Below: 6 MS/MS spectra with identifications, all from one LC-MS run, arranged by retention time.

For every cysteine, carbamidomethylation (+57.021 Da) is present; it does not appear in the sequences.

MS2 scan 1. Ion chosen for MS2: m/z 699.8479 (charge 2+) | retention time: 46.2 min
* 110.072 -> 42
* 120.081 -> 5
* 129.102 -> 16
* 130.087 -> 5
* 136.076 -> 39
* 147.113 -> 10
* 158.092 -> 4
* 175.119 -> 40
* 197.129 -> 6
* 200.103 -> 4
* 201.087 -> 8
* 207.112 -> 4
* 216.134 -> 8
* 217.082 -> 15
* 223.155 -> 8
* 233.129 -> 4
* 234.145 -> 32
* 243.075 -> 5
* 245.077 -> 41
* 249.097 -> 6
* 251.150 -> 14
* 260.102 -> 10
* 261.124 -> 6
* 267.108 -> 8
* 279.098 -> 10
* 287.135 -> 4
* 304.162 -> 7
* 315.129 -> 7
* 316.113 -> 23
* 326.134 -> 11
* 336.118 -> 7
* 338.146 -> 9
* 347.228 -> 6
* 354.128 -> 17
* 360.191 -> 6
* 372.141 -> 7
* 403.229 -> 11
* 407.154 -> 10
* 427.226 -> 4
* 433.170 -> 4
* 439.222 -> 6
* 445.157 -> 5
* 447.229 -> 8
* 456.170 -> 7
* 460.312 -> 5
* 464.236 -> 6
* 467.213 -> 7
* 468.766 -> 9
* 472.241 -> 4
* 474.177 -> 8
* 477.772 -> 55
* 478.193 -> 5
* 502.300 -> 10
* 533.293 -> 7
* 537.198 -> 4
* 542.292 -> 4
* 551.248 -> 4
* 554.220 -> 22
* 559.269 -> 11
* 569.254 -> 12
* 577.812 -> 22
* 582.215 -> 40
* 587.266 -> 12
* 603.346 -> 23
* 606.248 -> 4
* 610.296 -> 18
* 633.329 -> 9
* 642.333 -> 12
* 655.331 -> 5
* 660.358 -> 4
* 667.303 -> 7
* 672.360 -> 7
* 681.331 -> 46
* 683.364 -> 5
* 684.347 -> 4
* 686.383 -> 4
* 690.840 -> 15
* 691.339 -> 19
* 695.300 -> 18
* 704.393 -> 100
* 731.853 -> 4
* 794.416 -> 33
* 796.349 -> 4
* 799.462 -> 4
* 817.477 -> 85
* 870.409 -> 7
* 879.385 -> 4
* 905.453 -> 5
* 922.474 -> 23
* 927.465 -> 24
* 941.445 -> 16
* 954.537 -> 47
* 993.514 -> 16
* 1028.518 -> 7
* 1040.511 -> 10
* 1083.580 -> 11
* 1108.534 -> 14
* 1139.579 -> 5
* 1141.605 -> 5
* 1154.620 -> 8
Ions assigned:
ion	m/z
y1	175.119
y2	304.162
y3	403.229
y4	502.300
y5	603.346
y6	704.393
y7	817.477
y8	954.537
y8++	477.772
y9	1083.580
y9++	542.292
y10	1154.620
y10++	577.812
y11++	642.333
b2	245.077
b3	316.113
b4	445.157
b5	582.215
b6	695.300
b7	796.349
y1-NH3	158.092
y2-NH3	287.135
y6-H2O	686.383
y7-H2O	799.462
y8-H2O++	468.766
y9-H2O++	533.293
y11-H2O++	633.329
b8-H2O	879.385
a2	217.082
a5	554.220
a6	667.303
precursor-H2O++	690.840
precursor-NH3++	691.339
int(EA)	201.087
int(HL-CO)	223.155
int(EH-H2O)	249.097
int(HL)	251.150
int(EH)	267.108
int(AEH)	338.146
immonium H	110.072
Rank 1: DEAEHLTTVVER, probability 0.99
Molecular formula: C58H95N17O23
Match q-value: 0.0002
Order not fixed by the main ion series: none

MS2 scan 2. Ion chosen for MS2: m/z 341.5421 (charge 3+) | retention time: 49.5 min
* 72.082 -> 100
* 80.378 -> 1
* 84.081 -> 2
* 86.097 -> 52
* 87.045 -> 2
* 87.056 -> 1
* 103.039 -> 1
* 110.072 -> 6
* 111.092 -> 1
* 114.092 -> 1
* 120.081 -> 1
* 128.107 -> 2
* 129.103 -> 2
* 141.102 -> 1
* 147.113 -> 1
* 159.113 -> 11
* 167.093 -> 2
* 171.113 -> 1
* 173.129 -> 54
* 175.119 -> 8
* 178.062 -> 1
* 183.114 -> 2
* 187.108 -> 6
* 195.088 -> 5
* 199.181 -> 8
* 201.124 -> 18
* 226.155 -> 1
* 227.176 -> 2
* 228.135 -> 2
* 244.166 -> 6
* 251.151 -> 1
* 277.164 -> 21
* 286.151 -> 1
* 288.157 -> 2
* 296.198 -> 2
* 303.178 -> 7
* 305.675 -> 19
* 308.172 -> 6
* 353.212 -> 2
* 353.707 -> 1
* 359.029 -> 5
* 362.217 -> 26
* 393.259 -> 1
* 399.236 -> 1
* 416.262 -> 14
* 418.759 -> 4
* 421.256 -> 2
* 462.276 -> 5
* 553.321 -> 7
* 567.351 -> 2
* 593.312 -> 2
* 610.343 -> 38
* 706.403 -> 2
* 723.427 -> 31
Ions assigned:
ion	m/z
y1	175.119
y2	303.178
y3	416.262
y4	553.321
y4++	277.164
y5	610.343
y5++	305.675
y6	723.427
y6++	362.217
y7++	418.759
y8++	462.276
b2	187.108
y2-NH3	286.151
y3-NH3	399.236
y5-NH3	593.312
y6-NH3	706.403
y6-NH3++	353.707
a2	159.113
int(GH-CO)	167.093
int(LG)	171.113
int(SI-CO)	173.129
int(SI-H2O)	183.114
int(GH)	195.088
int(IL-CO)	199.181
int(SI)	201.124
int(IL)	227.176
int(HL)	251.151
int(LGH)	308.172
int(ILGH)	421.256
immonium V	72.082
immonium L/I	86.097
immonium H	110.072
Rank 1: VSILGHLQR, probability 0.99
Molecular formula: C45H79N15O12
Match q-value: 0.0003
Order not fixed by the main ion series: none

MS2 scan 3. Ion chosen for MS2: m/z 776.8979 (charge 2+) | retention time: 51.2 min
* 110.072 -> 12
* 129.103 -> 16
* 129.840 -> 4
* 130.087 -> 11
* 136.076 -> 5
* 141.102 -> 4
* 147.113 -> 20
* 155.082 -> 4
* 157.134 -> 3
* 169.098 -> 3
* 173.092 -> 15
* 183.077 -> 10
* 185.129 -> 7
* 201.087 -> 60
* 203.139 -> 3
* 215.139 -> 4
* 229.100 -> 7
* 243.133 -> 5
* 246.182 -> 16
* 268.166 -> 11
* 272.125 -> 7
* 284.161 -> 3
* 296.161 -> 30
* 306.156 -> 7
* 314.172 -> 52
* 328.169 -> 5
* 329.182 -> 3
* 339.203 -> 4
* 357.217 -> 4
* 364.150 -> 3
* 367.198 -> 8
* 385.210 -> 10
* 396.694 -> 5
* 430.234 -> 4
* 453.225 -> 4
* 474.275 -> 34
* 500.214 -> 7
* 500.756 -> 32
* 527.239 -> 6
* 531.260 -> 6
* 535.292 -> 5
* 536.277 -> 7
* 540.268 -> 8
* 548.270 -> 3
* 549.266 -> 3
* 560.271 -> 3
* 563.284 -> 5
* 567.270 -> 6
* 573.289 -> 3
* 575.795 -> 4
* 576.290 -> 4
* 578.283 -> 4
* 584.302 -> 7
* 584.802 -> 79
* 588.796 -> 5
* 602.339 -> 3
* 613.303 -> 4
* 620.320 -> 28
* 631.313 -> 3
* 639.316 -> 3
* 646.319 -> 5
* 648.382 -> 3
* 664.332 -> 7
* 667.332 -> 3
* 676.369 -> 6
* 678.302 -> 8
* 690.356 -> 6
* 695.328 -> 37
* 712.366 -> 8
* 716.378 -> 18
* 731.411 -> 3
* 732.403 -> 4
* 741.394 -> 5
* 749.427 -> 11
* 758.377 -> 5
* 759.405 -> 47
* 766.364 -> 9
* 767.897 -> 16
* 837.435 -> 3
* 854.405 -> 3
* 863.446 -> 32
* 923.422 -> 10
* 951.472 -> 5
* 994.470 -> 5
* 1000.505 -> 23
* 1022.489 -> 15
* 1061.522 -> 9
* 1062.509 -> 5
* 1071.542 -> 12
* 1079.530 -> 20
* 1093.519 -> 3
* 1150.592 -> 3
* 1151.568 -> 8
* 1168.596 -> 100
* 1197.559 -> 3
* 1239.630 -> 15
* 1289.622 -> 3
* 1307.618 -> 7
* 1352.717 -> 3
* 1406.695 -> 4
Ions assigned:
ion	m/z
y1	147.113
y2	246.182
y4	474.275
y5	602.339
y6	716.378
y7	863.446
y8	1000.505
y8++	500.756
y9	1071.542
y9++	536.277
y10	1168.596
y10++	584.802
y11	1239.630
y11++	620.320
y12	1352.717
b2	201.087
b3	314.172
b4	385.210
b7	690.356
b8	837.435
b9	951.472
b10	1079.530
b10++	540.268
b11++	588.796
b12	1307.618
b13	1406.695
y1-H2O	129.103
y1-NH3	130.087
y10-NH3	1151.568
y10-NH3++	576.290
b2-H2O	183.077
b3-H2O	296.161
b4-H2O	367.198
b6-H2O	535.292
b10-H2O	1061.522
b10-NH3	1062.509
b10-H2O++	531.260
b12-H2O	1289.622
a2	173.092
a4	357.217
precursor-H2O++	767.897
int(AP-CO)	141.102
int(AL-CO)	157.134
int(AP)	169.098
int(AL)	185.129
int(PM)	229.100
int(PAH)	306.156
int(PMV)	328.169
int(PAHF)	453.225
int(HFNQ)	527.239
int(PAHFN)	567.270
int(PAHFNQ)	695.328
immonium H	110.072
Rank 1: EALAPAHFNQPMVK, probability 0.99
Molecular formula: C70H109N19O19S
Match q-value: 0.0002
Order not fixed by the main ion series: E1-A2

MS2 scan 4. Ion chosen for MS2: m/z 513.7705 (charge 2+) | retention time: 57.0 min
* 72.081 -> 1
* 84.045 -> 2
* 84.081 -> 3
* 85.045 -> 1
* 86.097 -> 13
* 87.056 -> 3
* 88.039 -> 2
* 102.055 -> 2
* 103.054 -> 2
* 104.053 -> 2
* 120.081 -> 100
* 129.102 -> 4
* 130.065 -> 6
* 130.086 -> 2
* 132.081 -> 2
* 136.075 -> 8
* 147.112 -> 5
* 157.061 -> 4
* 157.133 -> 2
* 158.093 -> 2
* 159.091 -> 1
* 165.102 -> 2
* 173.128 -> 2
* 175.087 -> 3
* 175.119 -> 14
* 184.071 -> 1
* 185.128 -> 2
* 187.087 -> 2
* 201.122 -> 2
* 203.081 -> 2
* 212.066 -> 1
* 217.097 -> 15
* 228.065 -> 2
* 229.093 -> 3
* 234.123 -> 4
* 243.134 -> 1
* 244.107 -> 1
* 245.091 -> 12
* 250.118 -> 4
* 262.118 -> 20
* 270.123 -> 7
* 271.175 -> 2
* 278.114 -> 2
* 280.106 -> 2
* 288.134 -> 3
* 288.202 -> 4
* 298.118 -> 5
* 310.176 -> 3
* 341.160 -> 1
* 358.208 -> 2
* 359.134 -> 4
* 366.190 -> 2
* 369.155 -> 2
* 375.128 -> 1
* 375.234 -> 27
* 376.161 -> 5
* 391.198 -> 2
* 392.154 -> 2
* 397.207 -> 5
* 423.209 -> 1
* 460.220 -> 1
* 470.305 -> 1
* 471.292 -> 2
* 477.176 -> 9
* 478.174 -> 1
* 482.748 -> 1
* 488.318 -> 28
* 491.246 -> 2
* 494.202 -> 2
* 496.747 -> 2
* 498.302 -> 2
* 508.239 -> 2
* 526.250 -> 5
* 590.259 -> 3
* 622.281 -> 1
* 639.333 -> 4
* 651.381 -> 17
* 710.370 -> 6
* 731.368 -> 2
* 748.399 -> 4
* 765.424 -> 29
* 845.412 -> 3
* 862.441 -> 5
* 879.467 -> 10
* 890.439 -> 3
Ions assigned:
ion	m/z
y1	175.119
y2	288.202
y3	375.234
y4	488.318
y5	651.381
y6	765.424
y7	879.467
b2	262.118
b3	376.161
y1-NH3	158.093
y2-NH3	271.175
y3-NH3	358.208
y4-H2O	470.305
y4-NH3	471.292
y6-NH3	748.399
y7-NH3	862.441
b2-H2O	244.107
b2-NH3	245.091
b3-NH3	359.134
a2	234.123
int(LS-CO)	173.128
int(LS)	201.122
int(NN)	229.093
int(NY-CO)	250.118
int(NY)	278.114
int(NYL)	391.198
int(NNY)	392.154
immonium L/I	86.097
immonium N	87.056
immonium F	120.081
immonium Y	136.075
Rank 1: FNNYLSIR, probability 0.99
Molecular formula: C47H71N13O13
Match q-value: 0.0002
Order not fixed by the main ion series: none

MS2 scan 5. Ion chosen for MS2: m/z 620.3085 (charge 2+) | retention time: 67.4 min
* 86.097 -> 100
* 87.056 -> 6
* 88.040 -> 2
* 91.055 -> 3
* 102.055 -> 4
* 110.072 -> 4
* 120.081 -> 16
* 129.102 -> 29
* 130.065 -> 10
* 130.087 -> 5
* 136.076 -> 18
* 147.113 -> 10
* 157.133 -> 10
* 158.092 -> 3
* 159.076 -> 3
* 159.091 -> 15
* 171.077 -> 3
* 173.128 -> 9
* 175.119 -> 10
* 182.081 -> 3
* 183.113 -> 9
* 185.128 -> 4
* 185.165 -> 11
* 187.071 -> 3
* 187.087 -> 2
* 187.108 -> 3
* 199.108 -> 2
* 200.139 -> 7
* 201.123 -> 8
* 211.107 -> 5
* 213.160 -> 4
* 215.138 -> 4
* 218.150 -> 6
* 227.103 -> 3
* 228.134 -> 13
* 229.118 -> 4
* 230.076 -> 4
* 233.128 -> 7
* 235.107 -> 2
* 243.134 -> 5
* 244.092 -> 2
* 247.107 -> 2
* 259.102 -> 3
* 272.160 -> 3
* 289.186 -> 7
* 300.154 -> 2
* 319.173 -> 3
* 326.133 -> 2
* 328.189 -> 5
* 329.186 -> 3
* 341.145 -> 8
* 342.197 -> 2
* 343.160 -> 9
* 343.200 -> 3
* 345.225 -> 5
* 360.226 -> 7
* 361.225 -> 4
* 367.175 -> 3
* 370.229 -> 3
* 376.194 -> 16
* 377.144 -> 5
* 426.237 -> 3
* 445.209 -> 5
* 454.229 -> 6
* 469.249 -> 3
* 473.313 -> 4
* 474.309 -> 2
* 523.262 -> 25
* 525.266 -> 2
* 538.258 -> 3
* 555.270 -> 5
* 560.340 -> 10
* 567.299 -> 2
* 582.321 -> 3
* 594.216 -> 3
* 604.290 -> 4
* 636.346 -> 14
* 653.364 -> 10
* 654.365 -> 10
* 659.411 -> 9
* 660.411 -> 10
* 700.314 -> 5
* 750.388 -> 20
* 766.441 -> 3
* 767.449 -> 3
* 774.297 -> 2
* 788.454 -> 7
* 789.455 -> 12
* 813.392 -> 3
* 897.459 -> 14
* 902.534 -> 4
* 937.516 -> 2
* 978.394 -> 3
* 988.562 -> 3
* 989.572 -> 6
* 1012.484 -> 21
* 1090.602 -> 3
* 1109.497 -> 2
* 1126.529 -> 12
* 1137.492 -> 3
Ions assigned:
ion	m/z
y1	175.119
y3	319.173
y4	376.194
y5	523.262
y6	636.346
y7	750.388
y8	897.459
y9	1012.484
y10	1126.529
b2	228.134
b3	343.160
y1-NH3	158.092
y10-NH3	1109.497
b2-NH3	211.107
b3-NH3	326.133
a2	200.139
int(ND)	230.076
int(NDF)	377.144
immonium L/I	86.097
immonium N	87.056
immonium D	88.040
immonium F	120.081
Rank 1: INDFNLFGGSR, probability 0.99
Molecular formula: C55H82N16O17
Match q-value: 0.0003
Order not fixed by the main ion series: G9-S10
Probably co-isolated: ALKPENITSLEVSLAAAK, 3+, precursor 619.02. Ions: y1 147.113, b2 185.128, y2 218.150, y3 289.186, y4 360.226, y6 560.340, b6 653.364, y7 659.411, b7 766.441, y8 788.454, y10 988.562

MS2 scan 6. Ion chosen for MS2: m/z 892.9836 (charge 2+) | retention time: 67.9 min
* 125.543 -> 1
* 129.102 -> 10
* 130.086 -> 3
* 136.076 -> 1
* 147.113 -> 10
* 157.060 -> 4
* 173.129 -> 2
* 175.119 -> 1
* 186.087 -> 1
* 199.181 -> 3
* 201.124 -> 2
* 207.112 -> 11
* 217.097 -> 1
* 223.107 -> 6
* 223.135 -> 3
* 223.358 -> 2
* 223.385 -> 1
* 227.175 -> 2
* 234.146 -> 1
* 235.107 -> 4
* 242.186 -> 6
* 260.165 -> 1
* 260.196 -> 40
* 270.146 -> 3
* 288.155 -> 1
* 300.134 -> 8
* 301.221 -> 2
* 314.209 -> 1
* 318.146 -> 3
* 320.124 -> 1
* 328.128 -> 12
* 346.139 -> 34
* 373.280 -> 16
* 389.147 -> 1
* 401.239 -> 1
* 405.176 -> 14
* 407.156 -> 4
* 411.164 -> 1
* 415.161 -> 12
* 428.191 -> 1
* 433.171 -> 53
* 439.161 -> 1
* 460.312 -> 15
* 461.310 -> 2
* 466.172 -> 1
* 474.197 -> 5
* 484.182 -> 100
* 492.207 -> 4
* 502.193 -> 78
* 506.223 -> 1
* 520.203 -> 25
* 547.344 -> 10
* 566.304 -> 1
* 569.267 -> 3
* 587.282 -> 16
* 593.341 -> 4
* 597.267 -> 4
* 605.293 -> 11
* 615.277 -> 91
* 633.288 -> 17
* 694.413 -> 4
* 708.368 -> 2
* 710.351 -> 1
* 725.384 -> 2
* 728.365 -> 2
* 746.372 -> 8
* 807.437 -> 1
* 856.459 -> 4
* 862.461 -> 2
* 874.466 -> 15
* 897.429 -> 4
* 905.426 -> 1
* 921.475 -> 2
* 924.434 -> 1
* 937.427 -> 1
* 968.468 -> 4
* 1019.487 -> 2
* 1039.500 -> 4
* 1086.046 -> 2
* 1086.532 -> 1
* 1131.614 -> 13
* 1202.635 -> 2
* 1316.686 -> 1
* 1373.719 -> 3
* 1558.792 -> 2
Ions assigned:
ion	m/z
y1	175.119
y5	593.341
y6	708.368
y7	807.437
y8	921.475
y10	1131.614
y10++	566.304
y12	1316.686
y13	1373.719
y15	1558.792
b2	227.175
a2	199.181
Rank 1: IIGQGNAPLNVDGTFIR, probability 0.90
Molecular formula: C79H129N23O24
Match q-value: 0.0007
Order not fixed by the main ion series: G3-Q4, N6-A7, P8-L9, G13-I16

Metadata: The sample derives from Segatella baroniae B14. Prevotella bryantii B14 was grown anaerobically with or without monensin (ethanol vehicle control) and sampled over 72 h for label-free proteomics. The design compares monensin-treated and control cultures across time points, with triplicate cultures. Protein extraction, SDS-PAGE, in-gel tryptic digest, STAGE tips; nano-LC (C18, 110 min gradient) on Q Exactive HF-X, label-free quantification with MaxQuant. The sample: strain: B14; material: cells; medium: M2-B. Cleaved with trypsin. For these spectra the fragmentation method was HCD.